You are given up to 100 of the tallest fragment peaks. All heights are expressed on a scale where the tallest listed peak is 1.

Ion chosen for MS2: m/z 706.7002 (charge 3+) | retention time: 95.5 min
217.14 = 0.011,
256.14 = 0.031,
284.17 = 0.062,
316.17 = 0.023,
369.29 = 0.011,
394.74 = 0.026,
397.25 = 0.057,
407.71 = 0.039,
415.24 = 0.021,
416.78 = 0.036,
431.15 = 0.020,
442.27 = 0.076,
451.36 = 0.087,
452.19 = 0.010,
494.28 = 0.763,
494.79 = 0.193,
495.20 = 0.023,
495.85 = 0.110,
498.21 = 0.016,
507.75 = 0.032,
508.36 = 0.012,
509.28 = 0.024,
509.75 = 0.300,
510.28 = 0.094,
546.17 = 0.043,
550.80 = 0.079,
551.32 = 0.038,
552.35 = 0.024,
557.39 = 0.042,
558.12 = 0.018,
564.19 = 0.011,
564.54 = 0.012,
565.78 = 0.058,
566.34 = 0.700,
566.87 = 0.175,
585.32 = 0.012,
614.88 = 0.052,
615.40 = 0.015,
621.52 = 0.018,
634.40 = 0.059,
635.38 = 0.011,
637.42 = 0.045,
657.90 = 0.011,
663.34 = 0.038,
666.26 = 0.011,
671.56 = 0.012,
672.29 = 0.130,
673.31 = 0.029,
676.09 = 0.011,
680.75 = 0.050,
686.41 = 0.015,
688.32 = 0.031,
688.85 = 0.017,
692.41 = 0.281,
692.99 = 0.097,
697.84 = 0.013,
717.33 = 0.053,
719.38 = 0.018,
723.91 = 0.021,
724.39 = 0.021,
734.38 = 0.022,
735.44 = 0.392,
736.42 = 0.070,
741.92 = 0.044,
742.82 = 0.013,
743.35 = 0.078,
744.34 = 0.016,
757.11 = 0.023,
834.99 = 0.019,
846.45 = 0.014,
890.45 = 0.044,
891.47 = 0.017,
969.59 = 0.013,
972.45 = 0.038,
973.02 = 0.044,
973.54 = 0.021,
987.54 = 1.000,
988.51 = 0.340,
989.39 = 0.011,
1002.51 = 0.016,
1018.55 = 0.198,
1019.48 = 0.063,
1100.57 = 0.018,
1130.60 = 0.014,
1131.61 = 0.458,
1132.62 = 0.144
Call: [TMTpro]-DDVTPWLPFADDPAVR (secure)
Modifications: a TMTpro tag on the N-terminus
Molecular formula: C91[13C]7H145N21[15N]2O29
Theoretical neutral mass: 2117.0754 Da
Error: +1.6 ppm
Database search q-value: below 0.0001
From protein: Alpha-glucosidase/glycosyl hydrolase (KY5_0699, A0A291Q2K4)
Residues: 420-435
Organism: Streptomyces formicae
Precursor neutral mass: 2117.079 Da
Residues the ladder does not order: D1-V3, P5-W6, P13-R16
Assignments: y4 (442.27), y5 (557.39), y6 (672.29), y7 (743.35), y8 (890.45), y9 (987.54), y9²⁺ (494.28), y10 (1100.57), y10²⁺ (550.80), y12²⁺ (692.41), b3 (634.40), b4 (735.44), b6 (1018.55), b6²⁺ (509.75), b7 (1131.61), b7²⁺ (566.34), b8²⁺ (614.88), b10²⁺ (723.91), b4-H2O (717.33), b3 13C (635.38), y6 13C (673.31), b4 13C (736.42), y7 13C (744.34), y8 13C (891.47), y9 13C (988.51), b6 13C (1019.48), b7 13C (1132.62)

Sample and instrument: The biological source of the sample is Streptomyces formicae. Experimental condition: material: whole-cell biomass; medium: SFM agar; time: 5 days growth. Digestion was done with trypsin. These are CID spectra acquired on Orbitrap Eclipse. Fragments were measured at unit resolution, so match them within 0.5 m/z.